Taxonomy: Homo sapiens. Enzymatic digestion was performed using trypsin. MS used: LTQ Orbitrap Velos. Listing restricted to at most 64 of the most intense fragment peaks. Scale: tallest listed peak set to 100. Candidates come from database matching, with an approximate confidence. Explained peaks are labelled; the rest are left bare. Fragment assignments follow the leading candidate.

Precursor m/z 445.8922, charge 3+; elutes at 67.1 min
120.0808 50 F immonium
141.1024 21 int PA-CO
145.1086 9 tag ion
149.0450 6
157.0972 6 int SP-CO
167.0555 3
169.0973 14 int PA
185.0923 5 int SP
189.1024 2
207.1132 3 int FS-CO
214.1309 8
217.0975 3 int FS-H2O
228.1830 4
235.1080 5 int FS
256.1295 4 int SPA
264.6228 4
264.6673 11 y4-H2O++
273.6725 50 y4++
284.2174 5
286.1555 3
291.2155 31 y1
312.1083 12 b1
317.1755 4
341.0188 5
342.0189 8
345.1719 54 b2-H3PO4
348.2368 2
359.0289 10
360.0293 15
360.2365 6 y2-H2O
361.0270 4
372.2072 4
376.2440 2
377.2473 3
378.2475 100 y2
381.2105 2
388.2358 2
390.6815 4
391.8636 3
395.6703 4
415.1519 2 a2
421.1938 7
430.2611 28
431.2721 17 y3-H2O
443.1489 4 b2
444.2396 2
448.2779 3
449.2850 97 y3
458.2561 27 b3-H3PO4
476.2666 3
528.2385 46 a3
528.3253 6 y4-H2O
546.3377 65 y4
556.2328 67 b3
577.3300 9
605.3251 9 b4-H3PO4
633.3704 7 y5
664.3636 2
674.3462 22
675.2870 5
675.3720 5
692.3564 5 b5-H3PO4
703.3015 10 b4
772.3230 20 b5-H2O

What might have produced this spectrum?
1. [iTRAQ4plex]-S[Phospho]MIFSPASK[iTRAQ4plex] (99%)

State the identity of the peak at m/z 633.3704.
The ion observed at m/z 633.3704 is y5. It represents the last 5 residues (SPASK), charge 1+.

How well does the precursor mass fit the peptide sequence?
Against the calculated m/z of 445.8922, the error is -0.1 ppm.

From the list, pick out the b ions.
b1, b2, b3 and b4.